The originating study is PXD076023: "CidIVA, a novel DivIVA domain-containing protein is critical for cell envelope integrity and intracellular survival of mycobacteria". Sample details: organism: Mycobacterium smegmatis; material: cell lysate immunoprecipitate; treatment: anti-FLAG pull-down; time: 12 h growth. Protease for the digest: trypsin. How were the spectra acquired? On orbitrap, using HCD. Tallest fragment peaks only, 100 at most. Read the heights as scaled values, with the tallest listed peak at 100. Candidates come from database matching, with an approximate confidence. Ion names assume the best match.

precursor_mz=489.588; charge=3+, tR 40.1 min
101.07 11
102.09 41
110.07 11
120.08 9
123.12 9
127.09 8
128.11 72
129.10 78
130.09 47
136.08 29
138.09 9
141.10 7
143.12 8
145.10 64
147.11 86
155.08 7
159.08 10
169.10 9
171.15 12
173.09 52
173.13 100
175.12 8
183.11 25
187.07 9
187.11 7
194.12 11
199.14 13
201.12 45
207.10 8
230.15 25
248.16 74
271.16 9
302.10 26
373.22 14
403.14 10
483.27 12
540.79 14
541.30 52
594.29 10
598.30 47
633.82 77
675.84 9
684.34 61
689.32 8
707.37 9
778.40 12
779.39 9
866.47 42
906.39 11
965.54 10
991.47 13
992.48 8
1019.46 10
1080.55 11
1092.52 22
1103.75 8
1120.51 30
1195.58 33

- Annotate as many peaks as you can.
  147.11: y_1 +K | 248.16: y_2 +T | 866.47: y_7 | 965.54: y_8 +V | 483.27: y_8^2 | 540.79: y_9^2 +D | 1195.58: y_10 +D | 598.30: y_10^2 | 633.82: y_11^2 +A | 684.34: y_12^2 +T | 201.12: b_2 +VT | 129.10: y_1-H2O | 130.09: y_1-NH3 | 230.15: y_2-H2O | 183.11: b_2-H2O | 173.13: a_2 | 145.10: TA-CO internal | 155.08: TA-H2O internal | 159.08: AD-CO internal | 173.09: TA internal | 187.07: AD internal | 302.10: ADD internal | 403.14: TADD internal | 136.08: Y immonium

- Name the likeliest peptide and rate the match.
  VTADDVYREGITK
P(correct): 0.99
Could also be: none

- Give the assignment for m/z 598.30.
  Ion y_10^2 is the peak at m/z 598.30: the last 10 residues (DDVYREGITK), charge 2+.

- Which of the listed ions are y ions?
  y1, y2, y7, y8, y9, y10, y11 and y12.

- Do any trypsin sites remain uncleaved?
  Missed sites: 1, after R8.

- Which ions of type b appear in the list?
  b2.